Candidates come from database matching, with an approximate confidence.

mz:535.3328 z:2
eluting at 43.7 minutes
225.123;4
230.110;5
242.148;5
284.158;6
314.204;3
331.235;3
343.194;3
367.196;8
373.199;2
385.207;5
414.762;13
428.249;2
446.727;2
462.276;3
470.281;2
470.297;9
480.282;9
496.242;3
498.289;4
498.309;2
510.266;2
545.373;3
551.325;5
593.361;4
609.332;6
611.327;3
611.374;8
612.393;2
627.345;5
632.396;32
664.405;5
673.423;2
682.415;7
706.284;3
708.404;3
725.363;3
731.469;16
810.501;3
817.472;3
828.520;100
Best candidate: LQPVSTILAK - very high, 99%
Modified residues: none | Calculated monoisotopic mass: 1068.6543 Da | Matched intensity: 69% | Backbone bonds with an ion: 5 of 9 | Protein: Probable helicase with zinc finger domain (HELZ, P42694) | Location: 108-117 | Protein's organism: Homo sapiens | Precursor neutral mass: 1068.651 Da | Stretches of unproven order: L1-Q2, T6-I7, L8-K10
Ion assignments:
331.235	y(3)
545.373	y(5)
632.396	y(6)
731.469	y(7)
828.520	y(8)
414.762	y(8)++
242.148	b(2)
314.204	y(3)-NH3
810.501	y(8)-H2O
470.281	y(9)-NH3++
225.123	b(2)-NH3
609.332	b(6)-NH3
284.158	internal PVS
385.207	internal PVST
498.289	internal PVSTI
611.374	internal PVSTIL

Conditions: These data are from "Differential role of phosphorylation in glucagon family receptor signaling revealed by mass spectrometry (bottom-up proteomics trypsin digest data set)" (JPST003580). The biological material was derived from Homo sapiens. Digest: trypsin.